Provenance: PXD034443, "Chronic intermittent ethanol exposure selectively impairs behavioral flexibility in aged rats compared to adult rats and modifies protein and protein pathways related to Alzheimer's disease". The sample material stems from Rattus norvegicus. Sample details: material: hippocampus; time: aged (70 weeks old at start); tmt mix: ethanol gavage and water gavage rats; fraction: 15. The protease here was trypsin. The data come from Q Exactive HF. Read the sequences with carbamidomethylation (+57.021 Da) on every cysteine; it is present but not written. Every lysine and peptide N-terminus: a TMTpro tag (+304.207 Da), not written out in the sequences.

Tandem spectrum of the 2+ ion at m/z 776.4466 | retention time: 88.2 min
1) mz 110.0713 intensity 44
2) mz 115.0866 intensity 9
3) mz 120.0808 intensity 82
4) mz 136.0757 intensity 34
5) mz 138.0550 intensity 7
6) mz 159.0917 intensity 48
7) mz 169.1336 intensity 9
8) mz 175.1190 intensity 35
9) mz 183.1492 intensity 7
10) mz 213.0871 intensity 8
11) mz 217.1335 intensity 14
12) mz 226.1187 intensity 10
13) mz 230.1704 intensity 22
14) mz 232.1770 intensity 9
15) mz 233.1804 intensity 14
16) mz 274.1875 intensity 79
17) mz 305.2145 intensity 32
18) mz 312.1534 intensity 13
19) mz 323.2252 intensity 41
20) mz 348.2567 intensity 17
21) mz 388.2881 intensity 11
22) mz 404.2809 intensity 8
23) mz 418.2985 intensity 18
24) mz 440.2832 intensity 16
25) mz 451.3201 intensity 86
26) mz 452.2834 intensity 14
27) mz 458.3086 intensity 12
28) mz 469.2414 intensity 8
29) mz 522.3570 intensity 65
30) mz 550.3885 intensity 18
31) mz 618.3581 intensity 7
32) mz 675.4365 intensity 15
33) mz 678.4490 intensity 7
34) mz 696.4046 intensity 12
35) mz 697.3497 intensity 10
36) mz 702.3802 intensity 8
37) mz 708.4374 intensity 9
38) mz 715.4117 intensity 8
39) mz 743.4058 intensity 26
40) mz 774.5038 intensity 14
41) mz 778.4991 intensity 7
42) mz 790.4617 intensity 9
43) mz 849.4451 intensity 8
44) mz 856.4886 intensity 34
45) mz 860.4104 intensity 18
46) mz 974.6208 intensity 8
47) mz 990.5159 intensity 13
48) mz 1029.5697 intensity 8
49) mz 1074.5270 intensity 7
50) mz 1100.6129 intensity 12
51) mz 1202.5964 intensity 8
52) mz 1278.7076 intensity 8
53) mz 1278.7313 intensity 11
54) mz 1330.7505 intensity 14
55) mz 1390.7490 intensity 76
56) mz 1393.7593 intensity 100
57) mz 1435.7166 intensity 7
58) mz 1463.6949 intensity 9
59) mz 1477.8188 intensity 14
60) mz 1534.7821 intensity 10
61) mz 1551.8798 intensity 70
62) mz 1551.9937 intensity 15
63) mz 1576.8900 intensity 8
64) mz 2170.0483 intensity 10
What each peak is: imm F = 120.08 | imm Y = 136.08 | y(1) = 175.12 | y(2) = 274.19 | cleaved tag = 305.21 | int(PDV) = 312.15 | b(1) = 452.28 | y(4)-17 = 469.24 | y(6) = 696.40 | a(4) = 715.41 | b(4) = 743.41 | b(5) = 856.49 | y(9) = 1029.57 | y(10) = 1100.61 | b(9) = 1278.71 | precursor = 1551.88
Candidate sequences:
1. FAGYLPLPDVR: confident
Modified residues: only the fixed ones
Formula: C68[13C]7H115N15[15N]2O18
Calculated monoisotopic mass: 1550.8782 Da
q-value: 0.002
Peptide ends: one end was not made by the enzyme
Residues whose order the peaks leave open: G3-Y4, P6-D9